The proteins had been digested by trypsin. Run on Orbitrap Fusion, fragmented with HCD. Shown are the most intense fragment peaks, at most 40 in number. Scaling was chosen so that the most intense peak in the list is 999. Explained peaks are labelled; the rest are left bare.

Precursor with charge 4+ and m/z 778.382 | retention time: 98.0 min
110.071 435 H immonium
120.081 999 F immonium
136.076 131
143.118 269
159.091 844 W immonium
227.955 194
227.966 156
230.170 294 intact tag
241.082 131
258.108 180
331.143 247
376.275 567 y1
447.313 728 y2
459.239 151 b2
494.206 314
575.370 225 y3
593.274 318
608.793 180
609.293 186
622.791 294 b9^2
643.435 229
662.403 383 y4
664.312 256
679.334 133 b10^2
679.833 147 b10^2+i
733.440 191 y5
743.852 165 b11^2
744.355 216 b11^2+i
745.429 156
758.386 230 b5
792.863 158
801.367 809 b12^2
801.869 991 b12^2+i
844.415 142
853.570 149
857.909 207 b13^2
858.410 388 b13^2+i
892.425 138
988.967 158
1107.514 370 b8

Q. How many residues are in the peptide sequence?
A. 23 residues.

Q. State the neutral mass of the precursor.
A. Evaluating 4 × (m/z − 1.00728) gives 3109.499 Da.

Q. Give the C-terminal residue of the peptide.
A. K = lysine.

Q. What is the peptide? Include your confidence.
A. [TMT6plex]-NDIGEFSDHLEDLFNWSEASQAK[TMT6plex]
Confidence: 0.99

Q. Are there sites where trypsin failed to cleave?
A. No.

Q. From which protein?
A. Laminin subunit alpha (LanA, Q00174), residues 2309 to 2331 (not unique: other genes encoding it, 1).

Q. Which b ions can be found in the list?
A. b2, b5, b8, b9, b10, b11, b12 and b13.

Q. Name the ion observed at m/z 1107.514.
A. Assignment for m/z 1107.514: b8, i.e. the first 8 residues (NDIGEFSD), charge 1+.